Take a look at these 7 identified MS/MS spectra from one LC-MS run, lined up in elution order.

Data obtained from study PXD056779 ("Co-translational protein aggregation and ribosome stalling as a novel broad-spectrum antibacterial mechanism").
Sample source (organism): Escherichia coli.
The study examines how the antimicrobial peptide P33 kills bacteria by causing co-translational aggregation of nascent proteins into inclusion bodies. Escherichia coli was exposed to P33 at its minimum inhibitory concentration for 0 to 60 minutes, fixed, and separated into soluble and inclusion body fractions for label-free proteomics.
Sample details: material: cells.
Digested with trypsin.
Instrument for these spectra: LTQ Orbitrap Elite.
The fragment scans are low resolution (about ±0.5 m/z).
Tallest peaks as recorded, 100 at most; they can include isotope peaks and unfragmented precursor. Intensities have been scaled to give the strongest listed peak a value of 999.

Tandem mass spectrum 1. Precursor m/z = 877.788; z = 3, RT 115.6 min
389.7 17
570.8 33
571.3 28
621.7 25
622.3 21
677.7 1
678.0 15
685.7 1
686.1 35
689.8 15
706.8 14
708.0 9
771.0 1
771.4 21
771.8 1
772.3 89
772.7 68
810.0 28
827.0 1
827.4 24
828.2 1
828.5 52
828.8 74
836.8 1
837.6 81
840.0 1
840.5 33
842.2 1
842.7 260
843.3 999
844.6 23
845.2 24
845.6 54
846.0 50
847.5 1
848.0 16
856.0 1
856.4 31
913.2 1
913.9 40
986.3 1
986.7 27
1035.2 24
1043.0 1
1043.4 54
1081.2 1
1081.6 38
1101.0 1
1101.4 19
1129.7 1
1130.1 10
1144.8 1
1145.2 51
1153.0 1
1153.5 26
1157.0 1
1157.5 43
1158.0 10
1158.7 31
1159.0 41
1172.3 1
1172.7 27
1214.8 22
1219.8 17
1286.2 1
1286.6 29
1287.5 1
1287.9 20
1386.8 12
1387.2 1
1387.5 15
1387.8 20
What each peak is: 1287.9 = y24++, 571.3 = b6+, 986.7 = b20++
Rank 1: GSDLVVTAIAEGRKAADGIM[Oxidation]NWLEV [good, 90%]
Explained intensity: 3%; Backbone bonds with an ion: 3 of 24

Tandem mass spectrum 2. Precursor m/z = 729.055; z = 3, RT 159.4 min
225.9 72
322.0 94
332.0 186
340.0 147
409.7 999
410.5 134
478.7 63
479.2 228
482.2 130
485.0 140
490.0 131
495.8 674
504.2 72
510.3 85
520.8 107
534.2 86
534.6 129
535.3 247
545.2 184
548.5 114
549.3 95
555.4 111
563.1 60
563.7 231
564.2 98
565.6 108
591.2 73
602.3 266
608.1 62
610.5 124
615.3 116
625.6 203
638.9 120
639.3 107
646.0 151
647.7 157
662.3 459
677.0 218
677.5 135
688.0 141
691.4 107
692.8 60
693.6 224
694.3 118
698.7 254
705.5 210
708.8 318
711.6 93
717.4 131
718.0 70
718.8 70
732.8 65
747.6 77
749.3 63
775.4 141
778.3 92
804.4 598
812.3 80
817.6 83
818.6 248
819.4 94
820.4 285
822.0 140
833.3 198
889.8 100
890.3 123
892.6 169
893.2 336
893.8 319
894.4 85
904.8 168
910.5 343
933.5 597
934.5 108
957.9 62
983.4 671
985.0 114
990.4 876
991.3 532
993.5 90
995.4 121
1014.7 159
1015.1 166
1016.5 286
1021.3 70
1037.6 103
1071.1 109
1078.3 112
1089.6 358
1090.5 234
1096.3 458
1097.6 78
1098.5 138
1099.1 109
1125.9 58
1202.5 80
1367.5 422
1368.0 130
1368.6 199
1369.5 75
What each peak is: 479.2 = y4+, 608.1 = y5+ +E, 818.6 = y7+ +PL, 409.7 = y7++, 933.5 = y8+ +D, 990.4 = y9+ +G, 495.8 = y9++, 1089.6 = y10+ +V, 1202.5 = y11+ +L, 812.3 = y15++, 893.2 = y16++ +Y, 957.9 = y17++ +K, 638.9 = y17+++, 1015.1 = y18++ +D, 563.1 = b5+, 662.3 = b6+ +V, 749.3 = b7+ +S, 820.4 = b8+ +A, 983.4 = b9+ +Y, 1367.5 = b13+, 732.8 = b14++ +P, 591.2 = y5-NH3+, 332.0 = y3+ or b6++, 545.2 = y10++ or b5-H2O+, 819.4 = y7+ isotope, 934.5 = y8+ isotope, 991.3 = y9+ isotope, 1090.5 = y10+ isotope
Rank 1: GVDKYVSAYLVGDPLEFGKK [firm, 99%]
Explained intensity: 44%; Backbone bonds with an ion: 15 of 19

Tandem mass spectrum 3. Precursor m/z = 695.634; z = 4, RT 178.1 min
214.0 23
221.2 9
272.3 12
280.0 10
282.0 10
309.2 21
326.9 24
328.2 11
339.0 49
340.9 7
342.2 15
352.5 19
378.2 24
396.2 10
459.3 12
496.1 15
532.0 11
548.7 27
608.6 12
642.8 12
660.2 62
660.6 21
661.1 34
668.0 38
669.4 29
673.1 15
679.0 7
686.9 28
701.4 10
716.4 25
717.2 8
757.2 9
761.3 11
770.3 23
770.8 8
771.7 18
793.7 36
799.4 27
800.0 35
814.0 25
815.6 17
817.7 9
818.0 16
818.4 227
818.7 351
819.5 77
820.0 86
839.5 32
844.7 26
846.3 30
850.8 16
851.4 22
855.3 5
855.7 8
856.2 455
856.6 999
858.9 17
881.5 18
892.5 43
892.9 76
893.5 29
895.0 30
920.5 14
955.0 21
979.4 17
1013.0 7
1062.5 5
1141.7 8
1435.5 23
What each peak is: 660.6 = y5+, 716.4 = y18+++, 818.7 = y21+++ +GSY, 856.6 = y22+++ +L, 214.0 = b2+ +NV, 309.2 = b3-H2O+
Rank 1: NVLGSYGYSEIRLPIVEQTPLFKR [good, 90%]
Explained intensity: 41%; Backbone bonds with an ion: 4 of 23

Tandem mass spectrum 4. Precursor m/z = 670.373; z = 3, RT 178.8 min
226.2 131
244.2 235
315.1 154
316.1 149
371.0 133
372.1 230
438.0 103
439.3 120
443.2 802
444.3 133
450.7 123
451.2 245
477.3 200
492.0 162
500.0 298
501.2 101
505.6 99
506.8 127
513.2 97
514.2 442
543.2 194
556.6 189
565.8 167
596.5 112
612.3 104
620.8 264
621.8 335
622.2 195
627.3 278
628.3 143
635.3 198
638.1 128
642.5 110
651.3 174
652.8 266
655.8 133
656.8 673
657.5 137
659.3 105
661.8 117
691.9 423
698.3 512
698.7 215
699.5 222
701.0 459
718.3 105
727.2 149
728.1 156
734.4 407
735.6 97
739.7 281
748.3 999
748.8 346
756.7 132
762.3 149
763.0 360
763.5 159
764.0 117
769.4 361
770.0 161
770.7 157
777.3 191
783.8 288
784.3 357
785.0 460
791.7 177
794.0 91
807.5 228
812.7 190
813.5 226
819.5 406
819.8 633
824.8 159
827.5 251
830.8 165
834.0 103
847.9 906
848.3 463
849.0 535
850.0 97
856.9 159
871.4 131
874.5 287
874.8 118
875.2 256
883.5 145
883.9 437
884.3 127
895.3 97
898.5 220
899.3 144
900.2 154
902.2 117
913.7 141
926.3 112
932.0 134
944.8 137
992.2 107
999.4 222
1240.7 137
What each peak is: 244.2 = y2+ +PK, 315.1 = y3+ +A, 372.1 = y4+ +G, 443.2 = y5+ +A, 514.2 = y6+ +A, 627.3 = y7+ +I, 698.3 = y8+ +A, 769.4 = y9+ +A, 450.7 = b9++, 999.4 = b10+ +V, 556.6 = b11++ +L, 1240.7 = b12+ +Q, 620.8 = b12++, 656.8 = b13++ +A, 691.9 = b14++ +A, 748.3 = b15++ +I, 784.3 = b16++ +A, 819.8 = b17++ +A, 847.9 = b18++ +G, 883.9 = b19++ +A, 932.0 = b20++ +P, 513.2 = b5-NH3+, 444.3 = y5+ isotope, 628.3 = y7+ isotope
Rank 1: DATNKAADIVLQAAIAAGAPK [firm, 99%]
Explained intensity: 38%; Backbone bonds with an ion: 12 of 20

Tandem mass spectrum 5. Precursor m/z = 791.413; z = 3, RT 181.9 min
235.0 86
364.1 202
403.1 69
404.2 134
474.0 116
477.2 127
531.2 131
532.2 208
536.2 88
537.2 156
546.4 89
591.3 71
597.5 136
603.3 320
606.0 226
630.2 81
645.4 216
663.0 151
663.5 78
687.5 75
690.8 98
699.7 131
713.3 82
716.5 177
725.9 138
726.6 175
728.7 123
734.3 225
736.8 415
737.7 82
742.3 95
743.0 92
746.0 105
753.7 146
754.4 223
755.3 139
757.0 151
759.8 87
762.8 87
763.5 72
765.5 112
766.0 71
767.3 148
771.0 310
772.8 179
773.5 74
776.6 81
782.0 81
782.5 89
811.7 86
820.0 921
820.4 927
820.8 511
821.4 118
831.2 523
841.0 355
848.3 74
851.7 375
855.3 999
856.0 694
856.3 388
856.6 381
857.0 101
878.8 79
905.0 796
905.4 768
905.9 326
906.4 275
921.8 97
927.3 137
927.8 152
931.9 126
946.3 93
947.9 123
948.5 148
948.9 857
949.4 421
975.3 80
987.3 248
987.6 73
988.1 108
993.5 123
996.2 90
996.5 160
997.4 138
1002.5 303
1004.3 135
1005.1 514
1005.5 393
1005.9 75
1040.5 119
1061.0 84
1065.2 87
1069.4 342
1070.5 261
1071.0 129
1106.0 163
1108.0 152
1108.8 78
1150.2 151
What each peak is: 1108.8 = y9+, 762.8 = y13++, 820.4 = y15++ +GG, 855.3 = y16++ +A, 905.0 = y17++ +V, 948.9 = y18++ +S, 1005.1 = y19++ +L, 1069.4 = y20++ +E, 235.0 = b2+ +YA, 364.1 = b3+ +E, 477.2 = b4+ +L, 663.5 = b6+ +SV, 734.3 = b7+ +A, 848.3 = b9+ +GG, 746.0 = b15++, 645.4 = b6-H2O+, 773.5 = b8-H2O+
Rank 1: YAELSVAGGPFATLLAHRQEEI [good, 90%]
Explained intensity: 27%; Backbone bonds with an ion: 9 of 21

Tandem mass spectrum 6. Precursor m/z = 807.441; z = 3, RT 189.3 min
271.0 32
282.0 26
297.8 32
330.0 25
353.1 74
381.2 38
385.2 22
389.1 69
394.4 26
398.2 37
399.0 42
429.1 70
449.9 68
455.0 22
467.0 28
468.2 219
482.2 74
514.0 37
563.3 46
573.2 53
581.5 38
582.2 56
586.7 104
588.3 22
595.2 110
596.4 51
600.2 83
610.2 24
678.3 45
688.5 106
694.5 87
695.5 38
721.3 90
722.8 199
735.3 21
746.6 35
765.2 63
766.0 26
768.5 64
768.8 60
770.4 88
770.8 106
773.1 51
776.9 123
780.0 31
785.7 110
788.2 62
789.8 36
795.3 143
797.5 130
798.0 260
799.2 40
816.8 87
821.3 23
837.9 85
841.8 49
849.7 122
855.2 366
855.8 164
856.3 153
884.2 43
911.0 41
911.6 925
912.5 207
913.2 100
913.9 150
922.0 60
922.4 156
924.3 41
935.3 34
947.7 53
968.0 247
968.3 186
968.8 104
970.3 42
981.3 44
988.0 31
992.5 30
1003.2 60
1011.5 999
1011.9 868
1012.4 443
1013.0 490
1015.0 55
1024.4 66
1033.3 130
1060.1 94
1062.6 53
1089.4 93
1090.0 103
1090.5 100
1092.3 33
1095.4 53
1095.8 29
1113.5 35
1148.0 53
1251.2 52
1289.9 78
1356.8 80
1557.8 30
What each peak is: 922.4 = y8+, 797.5 = y15++, 855.2 = y16++ +D, 911.6 = y17++ +I, 968.0 = y18++ +I, 1011.5 = y19++ +S, 1090.0 = y21++ +GV, 381.2 = b4-H2O+, 468.2 = b5-H2O+, 694.5 = b7-H2O+
Rank 1: ELGVSIIDGFTPVAVEGNKVTFK [firm, 99%]
Explained intensity: 30%; Backbone bonds with an ion: 7 of 22

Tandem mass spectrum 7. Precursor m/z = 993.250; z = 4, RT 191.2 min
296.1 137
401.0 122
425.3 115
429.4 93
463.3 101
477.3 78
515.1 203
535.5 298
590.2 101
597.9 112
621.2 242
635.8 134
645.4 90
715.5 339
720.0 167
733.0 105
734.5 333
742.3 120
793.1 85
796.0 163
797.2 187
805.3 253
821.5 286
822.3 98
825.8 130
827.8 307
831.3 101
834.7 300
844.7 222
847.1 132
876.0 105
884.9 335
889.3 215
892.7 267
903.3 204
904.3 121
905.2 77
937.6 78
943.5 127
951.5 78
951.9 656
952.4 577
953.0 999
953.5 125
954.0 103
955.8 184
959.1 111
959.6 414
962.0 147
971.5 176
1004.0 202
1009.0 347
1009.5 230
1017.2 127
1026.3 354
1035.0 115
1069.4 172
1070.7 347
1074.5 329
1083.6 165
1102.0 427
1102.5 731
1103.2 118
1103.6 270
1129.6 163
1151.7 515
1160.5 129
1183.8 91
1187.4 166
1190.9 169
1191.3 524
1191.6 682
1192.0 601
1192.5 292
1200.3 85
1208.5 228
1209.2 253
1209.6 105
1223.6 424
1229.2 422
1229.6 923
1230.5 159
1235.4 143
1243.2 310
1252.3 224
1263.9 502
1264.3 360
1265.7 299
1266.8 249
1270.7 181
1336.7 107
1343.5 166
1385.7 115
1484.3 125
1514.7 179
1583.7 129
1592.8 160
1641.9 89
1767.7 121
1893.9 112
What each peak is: 844.7 = y8+, 535.5 = y10++ +PK, 1265.7 = y12+ +PV, 951.9 = y17++, 1009.0 = y18++ +N, 1102.5 = y19++ +W, 1151.7 = y20++ +V, 1208.5 = y21++ +I, 1129.6 = y29+++, 1229.2 = y32+++ +DPS, 401.0 = b3+ +WVD, 1767.7 = b15+, 884.9 = b15++, 1035.0 = b17++ +WN, 1336.7 = b11-NH3+, 834.7 = b14++ or y22+++, 847.1 = y15++ or b7+, 1266.8 = y12+ isotope
Rank 1: WVDPSFDQSKYDSIVWNPITYYPVPKPSTQVGQK [firm, 99%]
Explained intensity: 23%; Backbone bonds with an ion: 11 of 33